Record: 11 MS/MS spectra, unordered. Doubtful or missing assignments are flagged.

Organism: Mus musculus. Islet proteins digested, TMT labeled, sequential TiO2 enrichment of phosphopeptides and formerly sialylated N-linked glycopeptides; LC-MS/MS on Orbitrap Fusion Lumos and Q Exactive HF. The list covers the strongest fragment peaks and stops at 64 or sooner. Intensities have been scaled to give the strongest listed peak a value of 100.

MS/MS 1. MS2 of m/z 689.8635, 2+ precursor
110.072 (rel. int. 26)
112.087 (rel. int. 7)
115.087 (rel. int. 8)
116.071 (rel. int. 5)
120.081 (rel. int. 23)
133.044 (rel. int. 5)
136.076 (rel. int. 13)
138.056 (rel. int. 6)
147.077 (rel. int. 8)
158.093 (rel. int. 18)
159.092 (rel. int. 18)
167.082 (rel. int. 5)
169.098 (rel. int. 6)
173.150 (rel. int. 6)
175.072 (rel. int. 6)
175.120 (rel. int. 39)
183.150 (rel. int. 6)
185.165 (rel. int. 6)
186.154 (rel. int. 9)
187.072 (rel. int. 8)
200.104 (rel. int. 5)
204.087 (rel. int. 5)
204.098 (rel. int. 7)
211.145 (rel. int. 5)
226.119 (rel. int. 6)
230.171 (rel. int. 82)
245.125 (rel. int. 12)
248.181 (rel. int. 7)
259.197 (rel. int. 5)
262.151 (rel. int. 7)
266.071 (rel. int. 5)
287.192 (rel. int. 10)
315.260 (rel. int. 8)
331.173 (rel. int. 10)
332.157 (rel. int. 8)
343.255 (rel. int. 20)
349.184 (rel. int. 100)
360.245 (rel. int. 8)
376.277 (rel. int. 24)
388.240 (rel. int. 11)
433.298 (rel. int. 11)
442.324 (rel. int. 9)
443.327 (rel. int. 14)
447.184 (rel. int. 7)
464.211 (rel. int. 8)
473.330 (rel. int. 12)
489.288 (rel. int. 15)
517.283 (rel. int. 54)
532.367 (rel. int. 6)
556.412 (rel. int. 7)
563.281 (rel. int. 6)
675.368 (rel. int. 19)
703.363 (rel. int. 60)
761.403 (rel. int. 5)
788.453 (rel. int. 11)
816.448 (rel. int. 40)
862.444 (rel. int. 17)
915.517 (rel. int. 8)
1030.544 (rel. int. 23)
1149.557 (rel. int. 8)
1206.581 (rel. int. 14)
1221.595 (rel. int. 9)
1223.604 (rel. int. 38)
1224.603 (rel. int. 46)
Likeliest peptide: [+229.1629]-GTEWLVN[+0.9840]SSR
Chance of being right: 99%
Formula: C57[13C]4H96N15[15N]O20
Matched intensity: 61%
Neutral mass: 1377.712 Da
Residues whose order the peaks leave open: none
Matched peaks: 112.087 = immonium R-NH3, 147.077 = int SS-CO, 158.093 = y1-NH3, 159.092 = immonium W, 175.072 = int SS, 175.120 = y1, 230.171 = whole tag, 245.125 = y2-NH3, 259.197 = a1, 262.151 = y2, 287.192 = b1, 331.173 = y3-H2O, 332.157 = y3-NH3, 349.184 = y3, 360.245 = a2, 388.240 = b2, 447.184 = y4-NH3, 464.211 = y4, 489.288 = a3, 517.283 = b3, 563.281 = y5, 675.368 = a4, 703.363 = b4, 788.453 = a5, 816.448 = b5, 862.444 = y7, 915.517 = b6, 1030.544 = b7

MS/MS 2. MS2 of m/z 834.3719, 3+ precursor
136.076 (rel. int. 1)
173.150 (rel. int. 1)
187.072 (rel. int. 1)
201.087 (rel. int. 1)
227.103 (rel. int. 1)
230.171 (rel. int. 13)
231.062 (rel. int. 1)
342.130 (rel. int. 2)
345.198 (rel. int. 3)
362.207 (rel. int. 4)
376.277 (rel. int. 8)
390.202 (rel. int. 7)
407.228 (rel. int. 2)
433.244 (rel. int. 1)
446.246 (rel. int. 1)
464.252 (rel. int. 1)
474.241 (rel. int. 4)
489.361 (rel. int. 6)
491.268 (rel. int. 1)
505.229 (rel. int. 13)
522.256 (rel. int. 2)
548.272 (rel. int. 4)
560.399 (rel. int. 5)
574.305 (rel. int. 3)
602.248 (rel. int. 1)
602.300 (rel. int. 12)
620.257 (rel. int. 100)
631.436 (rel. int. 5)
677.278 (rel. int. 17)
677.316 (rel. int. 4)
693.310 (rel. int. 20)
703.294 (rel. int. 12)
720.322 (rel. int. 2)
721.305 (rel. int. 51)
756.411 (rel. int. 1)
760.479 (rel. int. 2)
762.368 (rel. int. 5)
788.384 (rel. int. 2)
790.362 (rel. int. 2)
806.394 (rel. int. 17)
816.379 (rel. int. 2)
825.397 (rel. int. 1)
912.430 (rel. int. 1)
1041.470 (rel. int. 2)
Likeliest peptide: [+229.1629]-DQ[+0.9840]QPS[+79.9663]GSEGEDDDAEAALK[+229.1629]
Chance of being right: 60%
Runners-up: [+229.1629]-DQ[+0.9840]QPSGS[+79.9663]EGEDDDAEAALK[+229.1629] [35%]
Neutral mass: 2500.094 Da
Matched peaks for the leading candidate: 230.171 = whole tag, 345.198 = b1, 376.277 = y1, 446.246 = a2, 474.241 = b2, 489.361 = y2, 560.399 = y3, 574.305 = a3, 602.300 = b3, 631.436 = y4, 760.479 = y5, 825.397 = b6-H3PO4, 912.430 = b7-H3PO4, 1041.470 = b8-H3PO4

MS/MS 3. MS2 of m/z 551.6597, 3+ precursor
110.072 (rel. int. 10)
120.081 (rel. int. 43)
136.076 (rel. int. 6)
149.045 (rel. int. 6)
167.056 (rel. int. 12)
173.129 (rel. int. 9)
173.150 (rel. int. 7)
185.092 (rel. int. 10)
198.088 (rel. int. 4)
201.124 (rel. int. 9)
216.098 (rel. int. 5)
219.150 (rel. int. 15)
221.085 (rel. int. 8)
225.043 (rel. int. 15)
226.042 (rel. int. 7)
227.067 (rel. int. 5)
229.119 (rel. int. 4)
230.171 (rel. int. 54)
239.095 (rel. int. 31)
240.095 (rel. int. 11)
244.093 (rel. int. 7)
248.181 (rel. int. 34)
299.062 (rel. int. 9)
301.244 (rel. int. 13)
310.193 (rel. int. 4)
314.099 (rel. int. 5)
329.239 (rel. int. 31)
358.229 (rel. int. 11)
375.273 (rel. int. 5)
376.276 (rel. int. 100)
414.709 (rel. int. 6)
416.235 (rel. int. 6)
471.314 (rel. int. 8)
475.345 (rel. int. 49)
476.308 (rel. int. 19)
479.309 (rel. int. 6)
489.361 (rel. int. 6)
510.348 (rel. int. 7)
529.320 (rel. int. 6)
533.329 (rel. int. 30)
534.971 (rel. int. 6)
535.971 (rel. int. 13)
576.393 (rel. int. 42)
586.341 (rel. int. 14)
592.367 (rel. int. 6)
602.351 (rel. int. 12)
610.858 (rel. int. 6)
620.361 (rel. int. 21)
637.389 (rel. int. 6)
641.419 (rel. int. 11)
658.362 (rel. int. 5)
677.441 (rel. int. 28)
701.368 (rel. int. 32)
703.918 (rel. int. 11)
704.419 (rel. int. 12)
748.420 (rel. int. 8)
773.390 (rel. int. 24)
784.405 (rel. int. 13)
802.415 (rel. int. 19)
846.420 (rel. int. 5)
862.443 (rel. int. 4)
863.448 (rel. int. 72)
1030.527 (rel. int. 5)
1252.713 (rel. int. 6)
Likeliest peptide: [+229.1629]-VFGSQN[+0.9840]LTTVK[+229.1629]
Chance of being right: 95%
Formula: C69[13C]8H127N15[15N]2O22
Matched intensity: 56%
Neutral mass: 1651.957 Da
Residues whose order the peaks leave open: none
Matched peaks: 120.081 = immonium F, 173.129 = int TV-CO, 198.088 = int SQ-H2O, 201.124 = int TV, 216.098 = int SQ, 229.119 = int N[+0.9840]L, 230.171 = whole tag, 244.093 = int QN[+0.9840], 301.244 = a1, 329.239 = b1, 376.276 = y1, 475.345 = y2, 476.308 = b2, 533.329 = b3, 576.393 = y3, 592.367 = a4, 602.351 = b4-H2O, 620.361 = b4, 677.441 = y4, 748.420 = b5, 846.420 = b6-NH3, 863.448 = b6

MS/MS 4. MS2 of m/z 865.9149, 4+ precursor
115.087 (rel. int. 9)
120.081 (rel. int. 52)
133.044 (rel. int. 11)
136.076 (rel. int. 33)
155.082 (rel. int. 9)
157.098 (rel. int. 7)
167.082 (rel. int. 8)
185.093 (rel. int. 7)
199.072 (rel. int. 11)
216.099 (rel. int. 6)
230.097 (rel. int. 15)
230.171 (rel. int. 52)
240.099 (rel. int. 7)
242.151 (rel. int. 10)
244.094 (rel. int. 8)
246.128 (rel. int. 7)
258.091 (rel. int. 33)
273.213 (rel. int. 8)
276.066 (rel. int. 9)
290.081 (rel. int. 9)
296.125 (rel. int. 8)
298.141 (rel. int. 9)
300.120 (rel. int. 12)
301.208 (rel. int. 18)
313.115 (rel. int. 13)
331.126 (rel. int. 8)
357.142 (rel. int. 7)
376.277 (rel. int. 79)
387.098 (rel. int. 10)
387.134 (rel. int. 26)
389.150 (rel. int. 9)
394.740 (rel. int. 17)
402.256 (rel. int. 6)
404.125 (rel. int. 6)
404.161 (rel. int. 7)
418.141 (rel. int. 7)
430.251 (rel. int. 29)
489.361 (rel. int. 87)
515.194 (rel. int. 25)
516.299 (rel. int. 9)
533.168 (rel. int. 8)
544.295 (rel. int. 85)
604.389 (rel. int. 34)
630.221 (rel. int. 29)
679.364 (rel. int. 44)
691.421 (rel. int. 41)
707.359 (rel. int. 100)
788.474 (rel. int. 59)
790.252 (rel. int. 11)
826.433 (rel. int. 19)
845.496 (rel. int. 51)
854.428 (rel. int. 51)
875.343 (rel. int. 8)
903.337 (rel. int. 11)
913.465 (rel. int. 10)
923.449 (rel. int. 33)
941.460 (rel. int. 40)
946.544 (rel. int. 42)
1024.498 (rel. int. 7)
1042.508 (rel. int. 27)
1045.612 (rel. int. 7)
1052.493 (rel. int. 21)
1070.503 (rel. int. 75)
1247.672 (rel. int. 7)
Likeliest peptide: [+229.1629]-AENYFSEPC[+57.0215]EQDC[+57.0215]LLQSN[+0.9840]VTGPSDLK[+229.1629]
Chance of being right: 70%
Runners-up: [+229.1629]-AENYFSEPC[+57.0215]EQ[+0.9840]DC[+57.0215]LLQSNVTGPSDLK[+229.1629] [10%]; [+229.1629]-AENYFSEPC[+57.0215]EQDC[+57.0215]LLQ[+0.9840]SNVTGPSDLK[+229.1629] [10%]
Neutral mass: 3459.630 Da
Matched peaks for the leading candidate: 120.081 = immonium F, 133.044 = immonium C(cam), 136.076 = immonium Y, 155.082 = int GP, 157.098 = int PS-CO, 167.082 = int PS-H2O, 185.093 = int PS, 216.099 = int QS, 230.097 = int PC[+57.0215]-CO, 230.171 = whole tag, 242.151 = int LQ, 244.094 = int EN, 258.091 = int PC[+57.0215], 273.213 = a1, 276.066 = int DC[+57.0215], 290.081 = int C[+57.0215]E, 300.120 = int PSD, 301.208 = b1, 313.115 = int QSN[+0.9840]-H2O, 331.126 = int QSN[+0.9840], 357.142 = int GPSD, 376.277 = y1, 387.134 = int EPC[+57.0215], 389.150 = int DC[+57.0215]L, 394.740 = y5^2, 402.256 = a2, 404.125 = int QDC[+57.0215], 418.141 = int C[+57.0215]EQ, 430.251 = b2, 489.361 = y2, 515.194 = int PC[+57.0215]EQ, 516.299 = a3, 533.168 = int C[+57.0215]EQD, 544.295 = b3, 604.389 = y3, 630.221 = int PC[+57.0215]EQD, 679.364 = y11-H2O^2, 691.421 = y4, 707.359 = b4, 788.474 = y5, 790.252 = int PC[+57.0215]EQDC[+57.0215], 826.433 = a5, 845.496 = y6, 854.428 = b5, 913.465 = a6, 923.449 = b6-H2O, 941.460 = b6, 946.544 = y7, 1042.508 = a7, 1045.612 = y8, 1052.493 = b7-H2O, 1070.503 = b7, 1247.672 = y10

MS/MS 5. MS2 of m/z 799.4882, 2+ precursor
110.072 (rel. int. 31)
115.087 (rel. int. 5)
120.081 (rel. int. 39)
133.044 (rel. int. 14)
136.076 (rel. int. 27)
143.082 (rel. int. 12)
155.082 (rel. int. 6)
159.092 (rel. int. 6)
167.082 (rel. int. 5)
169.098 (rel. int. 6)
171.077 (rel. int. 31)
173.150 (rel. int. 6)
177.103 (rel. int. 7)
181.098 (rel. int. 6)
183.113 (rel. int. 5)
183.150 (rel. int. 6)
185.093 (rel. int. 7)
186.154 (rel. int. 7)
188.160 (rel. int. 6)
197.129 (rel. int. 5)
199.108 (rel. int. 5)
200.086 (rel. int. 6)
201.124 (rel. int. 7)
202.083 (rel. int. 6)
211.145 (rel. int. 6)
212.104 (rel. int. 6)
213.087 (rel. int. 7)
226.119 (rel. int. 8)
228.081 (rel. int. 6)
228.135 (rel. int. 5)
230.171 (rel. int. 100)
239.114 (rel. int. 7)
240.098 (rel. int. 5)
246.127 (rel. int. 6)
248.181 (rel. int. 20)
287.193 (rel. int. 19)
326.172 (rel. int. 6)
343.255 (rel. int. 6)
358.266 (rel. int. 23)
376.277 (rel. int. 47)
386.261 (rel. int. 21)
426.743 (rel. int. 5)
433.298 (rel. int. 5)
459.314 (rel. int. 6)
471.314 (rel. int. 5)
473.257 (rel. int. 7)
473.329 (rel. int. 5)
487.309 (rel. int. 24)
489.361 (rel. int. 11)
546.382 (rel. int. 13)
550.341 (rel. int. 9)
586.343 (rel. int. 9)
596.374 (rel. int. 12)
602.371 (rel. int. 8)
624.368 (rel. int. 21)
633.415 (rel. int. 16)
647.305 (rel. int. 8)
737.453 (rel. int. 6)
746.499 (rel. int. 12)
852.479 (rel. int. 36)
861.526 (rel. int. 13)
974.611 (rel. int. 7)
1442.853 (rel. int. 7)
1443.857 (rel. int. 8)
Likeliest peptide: [+229.1629]-GVTHLN[+0.9840]ISGLK[+229.1629]
Chance of being right: 99%
Formula: C66[13C]8H126N16[15N]2O20
Matched intensity: 52%
Neutral mass: 1596.962 Da
Residues whose order the peaks leave open: none
Matched peaks: 110.072 = immonium H, 230.171 = whole tag, 287.193 = b1, 358.266 = a2, 376.277 = y1, 386.261 = b2, 426.743 = b6^2, 459.314 = a3, 487.309 = b3, 489.361 = y2, 546.382 = y3, 596.374 = a4, 624.368 = b4, 633.415 = y4, 737.453 = b5, 746.499 = y5, 852.479 = b6, 861.526 = y6, 974.611 = y7

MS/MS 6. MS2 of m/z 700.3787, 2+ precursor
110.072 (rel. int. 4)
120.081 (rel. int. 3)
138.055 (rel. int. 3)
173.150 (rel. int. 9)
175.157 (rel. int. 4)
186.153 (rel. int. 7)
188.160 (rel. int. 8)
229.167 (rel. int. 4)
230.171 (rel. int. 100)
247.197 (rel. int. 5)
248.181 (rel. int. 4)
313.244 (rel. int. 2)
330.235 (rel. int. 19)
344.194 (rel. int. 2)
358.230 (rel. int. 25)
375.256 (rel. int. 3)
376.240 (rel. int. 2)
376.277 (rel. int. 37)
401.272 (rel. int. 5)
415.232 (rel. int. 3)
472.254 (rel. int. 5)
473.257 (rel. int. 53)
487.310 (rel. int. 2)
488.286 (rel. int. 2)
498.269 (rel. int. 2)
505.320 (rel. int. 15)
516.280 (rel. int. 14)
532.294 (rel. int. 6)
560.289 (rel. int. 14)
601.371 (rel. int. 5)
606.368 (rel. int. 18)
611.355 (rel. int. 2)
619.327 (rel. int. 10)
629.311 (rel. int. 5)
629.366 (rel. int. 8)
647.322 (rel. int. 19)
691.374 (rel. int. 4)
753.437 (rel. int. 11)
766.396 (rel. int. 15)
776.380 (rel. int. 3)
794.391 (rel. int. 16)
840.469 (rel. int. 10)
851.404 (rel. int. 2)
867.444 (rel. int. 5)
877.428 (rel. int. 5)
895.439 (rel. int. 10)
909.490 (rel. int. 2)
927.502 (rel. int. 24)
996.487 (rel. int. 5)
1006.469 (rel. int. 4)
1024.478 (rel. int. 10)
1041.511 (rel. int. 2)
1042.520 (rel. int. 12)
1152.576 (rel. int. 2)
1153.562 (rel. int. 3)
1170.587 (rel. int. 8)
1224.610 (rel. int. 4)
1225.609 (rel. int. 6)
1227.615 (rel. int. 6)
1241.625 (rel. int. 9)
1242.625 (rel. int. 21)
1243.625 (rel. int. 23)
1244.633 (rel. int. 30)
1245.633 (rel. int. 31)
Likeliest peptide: [+229.1629]-QN[+0.9840]SSFTEK[+229.1629]
Chance of being right: 99%
Formula: C55[13C]8H100N12[15N]2O21
Matched intensity: 65%
Neutral mass: 1398.743 Da
Residues whose order the peaks leave open: none
Matched peaks: 120.081 = immonium F, 230.171 = whole tag, 330.235 = a1, 358.230 = b1, 376.277 = y1, 473.257 = b2, 487.310 = y2-H2O, 505.320 = y2, 532.294 = a3, 560.289 = b3, 606.368 = y3, 619.327 = a4, 629.311 = b4-H2O, 647.322 = b4, 691.374 = precursor-H2O^2, 753.437 = y4, 766.396 = a5, 776.380 = b5-H2O, 794.391 = b5, 840.469 = y5, 867.444 = a6, 877.428 = b6-H2O, 895.439 = b6, 909.490 = y6-H2O, 927.502 = y6, 996.487 = a7, 1006.469 = b7-H2O, 1024.478 = b7, 1042.520 = y7

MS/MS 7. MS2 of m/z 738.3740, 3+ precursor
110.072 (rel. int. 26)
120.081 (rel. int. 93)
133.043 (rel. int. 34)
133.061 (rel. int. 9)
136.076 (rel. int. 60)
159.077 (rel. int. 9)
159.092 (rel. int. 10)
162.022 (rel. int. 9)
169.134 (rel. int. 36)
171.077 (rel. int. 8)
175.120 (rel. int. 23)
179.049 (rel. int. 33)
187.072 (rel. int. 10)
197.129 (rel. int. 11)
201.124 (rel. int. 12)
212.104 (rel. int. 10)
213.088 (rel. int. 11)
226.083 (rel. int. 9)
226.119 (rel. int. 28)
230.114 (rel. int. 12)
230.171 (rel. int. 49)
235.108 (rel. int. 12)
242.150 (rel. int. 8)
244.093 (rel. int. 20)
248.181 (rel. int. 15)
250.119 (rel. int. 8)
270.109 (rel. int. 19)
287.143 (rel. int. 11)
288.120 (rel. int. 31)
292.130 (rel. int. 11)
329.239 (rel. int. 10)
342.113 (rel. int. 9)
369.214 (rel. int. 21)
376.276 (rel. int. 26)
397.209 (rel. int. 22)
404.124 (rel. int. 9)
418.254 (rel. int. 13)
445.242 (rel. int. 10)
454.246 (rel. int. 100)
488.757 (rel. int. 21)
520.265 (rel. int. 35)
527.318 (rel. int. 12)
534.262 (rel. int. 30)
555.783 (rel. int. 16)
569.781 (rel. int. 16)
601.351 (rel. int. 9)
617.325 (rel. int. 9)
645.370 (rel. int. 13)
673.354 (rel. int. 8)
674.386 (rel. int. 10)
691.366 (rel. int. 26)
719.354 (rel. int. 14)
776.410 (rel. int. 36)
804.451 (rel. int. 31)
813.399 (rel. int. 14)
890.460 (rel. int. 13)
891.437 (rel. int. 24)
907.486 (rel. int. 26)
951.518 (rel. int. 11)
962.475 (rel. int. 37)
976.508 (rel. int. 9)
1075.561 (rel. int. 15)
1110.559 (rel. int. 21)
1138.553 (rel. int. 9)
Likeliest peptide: [+229.1629]-RGTFTDC[+57.0215]ALAN[+0.9840]MTQQIR
Chance of being right: 99%
Formula: C89[13C]4H154N27[15N]O30S2
Matched intensity: 44%
Neutral mass: 2212.100 Da
Residues whose order the peaks leave open: R1-D6, T13-I16
Matched peaks: 120.081 = immonium F, 133.043 = immonium C(cam), 175.120 = y1, 230.171 = whole tag, 445.242 = b6-H2O^2, 454.246 = b6^2, 527.318 = b3-NH3, 534.262 = b7^2, 569.781 = b8^2, 645.370 = y5, 674.386 = b4-NH3, 719.354 = b11^2, 776.410 = y6, 890.460 = b6-NH3, 891.437 = y7, 907.486 = b6, 962.475 = y8, 1075.561 = y9, 1110.559 = a8, 1138.553 = b8

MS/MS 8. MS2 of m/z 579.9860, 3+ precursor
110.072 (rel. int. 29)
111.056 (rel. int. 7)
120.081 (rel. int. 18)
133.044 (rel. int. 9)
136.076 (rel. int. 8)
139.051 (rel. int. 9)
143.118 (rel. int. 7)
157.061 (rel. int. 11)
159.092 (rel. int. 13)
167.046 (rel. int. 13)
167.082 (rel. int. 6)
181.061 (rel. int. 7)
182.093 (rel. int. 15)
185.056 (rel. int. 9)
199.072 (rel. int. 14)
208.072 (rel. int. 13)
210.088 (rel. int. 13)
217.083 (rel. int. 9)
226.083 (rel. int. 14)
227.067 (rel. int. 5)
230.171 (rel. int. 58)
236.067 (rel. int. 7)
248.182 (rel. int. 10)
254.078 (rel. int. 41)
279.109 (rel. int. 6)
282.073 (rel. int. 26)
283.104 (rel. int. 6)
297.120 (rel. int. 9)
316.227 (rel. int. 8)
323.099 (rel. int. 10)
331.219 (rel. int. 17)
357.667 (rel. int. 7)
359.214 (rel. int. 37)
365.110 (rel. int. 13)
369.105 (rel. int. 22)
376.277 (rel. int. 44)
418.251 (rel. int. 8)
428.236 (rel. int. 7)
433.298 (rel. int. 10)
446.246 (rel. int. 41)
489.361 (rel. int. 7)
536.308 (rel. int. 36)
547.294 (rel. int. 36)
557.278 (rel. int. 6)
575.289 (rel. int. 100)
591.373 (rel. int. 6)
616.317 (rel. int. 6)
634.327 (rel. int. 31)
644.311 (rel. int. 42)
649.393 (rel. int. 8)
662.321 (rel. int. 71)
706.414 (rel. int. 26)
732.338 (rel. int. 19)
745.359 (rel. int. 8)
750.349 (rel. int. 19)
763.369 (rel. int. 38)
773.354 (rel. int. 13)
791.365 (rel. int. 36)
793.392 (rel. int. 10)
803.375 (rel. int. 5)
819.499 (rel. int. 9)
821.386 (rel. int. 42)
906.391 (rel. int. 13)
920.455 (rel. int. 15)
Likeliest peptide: [+229.1629]-SSGNSSAVLGLC[+57.0215]K[+229.1629]
Chance of being right: 90%
Formula: C67[13C]8H130N18[15N]2O24S
Matched intensity: 18%
Neutral mass: 1736.936 Da
Residues whose order the peaks leave open: S1-V8
Matched peaks: 133.044 = immonium C(cam), 230.171 = whole tag, 376.277 = y1, 536.308 = y2, 649.393 = y3, 706.414 = y4, 732.338 = b6-NH3, 803.375 = b7-NH3, 819.499 = y5

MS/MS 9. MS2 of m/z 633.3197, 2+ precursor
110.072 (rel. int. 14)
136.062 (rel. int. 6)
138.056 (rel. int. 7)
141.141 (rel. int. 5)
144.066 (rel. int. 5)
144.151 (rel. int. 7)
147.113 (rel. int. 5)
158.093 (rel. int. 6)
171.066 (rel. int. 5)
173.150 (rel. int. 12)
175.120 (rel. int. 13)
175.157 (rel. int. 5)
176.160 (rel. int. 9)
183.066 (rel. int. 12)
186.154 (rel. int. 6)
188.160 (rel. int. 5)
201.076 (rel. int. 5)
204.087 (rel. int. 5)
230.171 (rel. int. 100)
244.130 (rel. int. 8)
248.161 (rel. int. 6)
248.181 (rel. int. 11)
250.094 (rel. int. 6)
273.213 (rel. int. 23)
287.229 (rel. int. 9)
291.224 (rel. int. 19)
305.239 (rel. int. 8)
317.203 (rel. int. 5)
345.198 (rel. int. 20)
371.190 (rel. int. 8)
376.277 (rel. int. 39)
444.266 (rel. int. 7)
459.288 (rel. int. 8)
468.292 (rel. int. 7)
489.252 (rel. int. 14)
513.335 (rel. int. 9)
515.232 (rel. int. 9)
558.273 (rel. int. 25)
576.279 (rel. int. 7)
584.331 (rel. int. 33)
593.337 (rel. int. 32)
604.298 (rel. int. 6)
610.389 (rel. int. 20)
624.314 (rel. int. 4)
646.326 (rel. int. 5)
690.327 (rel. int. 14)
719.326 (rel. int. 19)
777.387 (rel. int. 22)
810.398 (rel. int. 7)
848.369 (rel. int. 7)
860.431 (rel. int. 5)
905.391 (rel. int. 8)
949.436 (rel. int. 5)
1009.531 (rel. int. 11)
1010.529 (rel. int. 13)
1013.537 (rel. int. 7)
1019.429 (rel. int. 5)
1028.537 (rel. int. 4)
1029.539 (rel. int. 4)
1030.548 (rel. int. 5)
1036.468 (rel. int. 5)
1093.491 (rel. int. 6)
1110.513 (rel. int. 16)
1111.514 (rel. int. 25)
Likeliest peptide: no peptide assigned
Neutral mass: 1264.625 Da

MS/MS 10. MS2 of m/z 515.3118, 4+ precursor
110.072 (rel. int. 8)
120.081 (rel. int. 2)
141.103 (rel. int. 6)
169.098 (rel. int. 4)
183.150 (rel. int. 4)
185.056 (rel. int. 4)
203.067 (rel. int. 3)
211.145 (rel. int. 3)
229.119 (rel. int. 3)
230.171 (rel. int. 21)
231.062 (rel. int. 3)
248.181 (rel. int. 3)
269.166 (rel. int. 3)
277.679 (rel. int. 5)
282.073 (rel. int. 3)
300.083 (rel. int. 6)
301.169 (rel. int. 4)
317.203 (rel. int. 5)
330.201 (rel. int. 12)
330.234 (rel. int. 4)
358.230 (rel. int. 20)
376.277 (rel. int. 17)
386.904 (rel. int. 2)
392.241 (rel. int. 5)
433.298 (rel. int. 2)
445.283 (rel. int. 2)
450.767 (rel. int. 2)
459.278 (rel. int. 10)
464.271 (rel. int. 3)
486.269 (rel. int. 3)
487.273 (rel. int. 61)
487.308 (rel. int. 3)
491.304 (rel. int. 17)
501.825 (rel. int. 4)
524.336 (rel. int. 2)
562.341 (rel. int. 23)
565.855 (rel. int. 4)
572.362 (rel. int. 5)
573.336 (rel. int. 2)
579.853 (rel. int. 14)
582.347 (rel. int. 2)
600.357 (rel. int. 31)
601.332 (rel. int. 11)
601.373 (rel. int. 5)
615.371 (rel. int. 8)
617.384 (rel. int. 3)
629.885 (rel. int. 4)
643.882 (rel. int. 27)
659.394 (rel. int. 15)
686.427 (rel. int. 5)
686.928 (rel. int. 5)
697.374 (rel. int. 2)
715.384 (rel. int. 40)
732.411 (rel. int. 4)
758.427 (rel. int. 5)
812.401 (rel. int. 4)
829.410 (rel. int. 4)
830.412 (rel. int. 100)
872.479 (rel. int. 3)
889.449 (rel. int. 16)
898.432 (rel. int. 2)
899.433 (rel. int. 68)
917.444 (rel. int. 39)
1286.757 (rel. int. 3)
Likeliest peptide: [+229.1629]-SPHRPILQAGLPAN[+0.9840]K[+229.1629]
Chance of being right: 99%
Formula: C87[13C]8H158N24[15N]2O24
Matched intensity: 25%
Neutral mass: 2057.218 Da
Residues whose order the peaks leave open: P2-I6, L7-Q8
Matched peaks: 110.072 = immonium H, 230.171 = whole tag, 317.203 = b1, 330.201 = y4^2, 376.277 = y1, 386.904 = b8^3, 459.278 = b6^2, 491.304 = y2, 562.341 = y3, 579.853 = b8^2, 615.371 = b9^2, 643.882 = b10^2, 659.394 = y4, 1286.757 = b10

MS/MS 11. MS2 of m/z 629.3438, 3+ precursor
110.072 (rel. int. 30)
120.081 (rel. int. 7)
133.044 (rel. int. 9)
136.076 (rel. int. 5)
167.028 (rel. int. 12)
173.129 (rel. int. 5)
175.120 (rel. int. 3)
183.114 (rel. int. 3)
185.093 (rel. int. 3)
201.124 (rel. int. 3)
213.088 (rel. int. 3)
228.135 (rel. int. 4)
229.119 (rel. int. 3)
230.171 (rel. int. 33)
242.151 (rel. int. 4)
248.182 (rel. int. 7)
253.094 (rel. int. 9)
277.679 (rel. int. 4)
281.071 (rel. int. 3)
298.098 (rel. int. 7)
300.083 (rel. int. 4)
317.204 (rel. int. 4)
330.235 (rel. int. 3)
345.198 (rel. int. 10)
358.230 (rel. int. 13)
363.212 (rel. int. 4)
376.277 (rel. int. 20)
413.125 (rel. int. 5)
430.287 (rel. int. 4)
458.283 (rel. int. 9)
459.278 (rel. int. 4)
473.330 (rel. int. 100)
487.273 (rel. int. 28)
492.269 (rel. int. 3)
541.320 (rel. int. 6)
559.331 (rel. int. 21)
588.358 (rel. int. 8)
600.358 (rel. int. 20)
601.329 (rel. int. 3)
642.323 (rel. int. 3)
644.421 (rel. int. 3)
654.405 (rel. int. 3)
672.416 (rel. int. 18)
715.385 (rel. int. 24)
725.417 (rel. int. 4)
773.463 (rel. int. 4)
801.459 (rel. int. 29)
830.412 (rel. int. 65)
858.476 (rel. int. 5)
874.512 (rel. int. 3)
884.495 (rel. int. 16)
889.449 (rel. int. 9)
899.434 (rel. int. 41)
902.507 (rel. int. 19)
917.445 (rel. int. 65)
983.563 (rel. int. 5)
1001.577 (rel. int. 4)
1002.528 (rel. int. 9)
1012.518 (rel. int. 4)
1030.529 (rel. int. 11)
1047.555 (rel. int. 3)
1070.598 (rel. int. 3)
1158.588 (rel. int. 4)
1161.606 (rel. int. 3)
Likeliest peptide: [+229.1629]-N[+0.9840]ITLETVC[+57.0215]HDPK[+229.1629]
Chance of being right: 99%
Formula: C76[13C]8H138N18[15N]2O26S
Matched intensity: 53%
Neutral mass: 1885.010 Da
Residues whose order the peaks leave open: none
Matched peaks: 110.072 = immonium H, 133.044 = immonium C(cam), 173.129 = int TV-CO, 183.114 = int TV-H2O, 185.093 = int DP-CO, 201.124 = int TV, 213.088 = int DP, 230.171 = whole tag, 253.094 = int HD, 298.098 = int C[+57.0215]H, 317.204 = a1, 345.198 = b1, 363.212 = y4^2, 376.277 = y1, 413.125 = int C[+57.0215]HD, 430.287 = a2, 458.283 = b2, 459.278 = b2+i, 473.330 = y2, 541.320 = b3-H2O, 559.331 = b3, 588.358 = y3, 644.421 = a4, 654.405 = b4-H2O, 672.416 = b4, 725.417 = y4, 773.463 = a5, 801.459 = b5, 874.512 = a6, 884.495 = b6-H2O, 902.507 = b6, 983.563 = b7-H2O, 1001.577 = b7, 1161.606 = b8